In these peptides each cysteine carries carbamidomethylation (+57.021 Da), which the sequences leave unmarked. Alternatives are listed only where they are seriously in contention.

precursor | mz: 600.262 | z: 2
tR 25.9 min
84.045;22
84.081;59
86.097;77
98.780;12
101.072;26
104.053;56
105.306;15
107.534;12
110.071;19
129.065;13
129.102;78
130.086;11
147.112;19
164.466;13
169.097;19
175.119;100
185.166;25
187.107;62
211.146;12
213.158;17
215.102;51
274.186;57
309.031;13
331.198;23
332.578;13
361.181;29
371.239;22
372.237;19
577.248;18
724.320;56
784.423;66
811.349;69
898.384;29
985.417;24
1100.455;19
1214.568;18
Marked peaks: 175.119 y1 +R, 361.181 y3 +EG, 577.248 y5 +TD, 811.349 y7 +SF, 898.384 y8 +S, 985.417 y9 +S, 1100.455 y10 +D, 215.102 b2 +VD, 724.320 b7, 187.107 a2, 84.045 immonium E-H2O
Potential peptides:
  VDSSSFTDEGR [very strong]
Mods: none; Monoisotopic mass: 1198.5102 Da; Intensity explained: 40%; Bonds covered: 8 of 10; Protein's organism: Toxoplasma gondii; Neutral mass: 1198.509 Da; Residues whose order the peaks leave open: S5-F6, E9-G10

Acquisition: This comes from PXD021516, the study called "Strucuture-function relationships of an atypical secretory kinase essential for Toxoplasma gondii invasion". Source species: Toxoplasma gondii GT1. Toxoplasma gondii tachyzoites with the rhoptry kinase RON13 knocked down were compared with parental parasites. RON4 was immunoprecipitated and analysed by mass spectrometry to study the RON complex. The study aims to show how RON13 affects phosphorylation and invasion. Proteolysis: trypsin. Instrument for these spectra: Q Exactive Plus.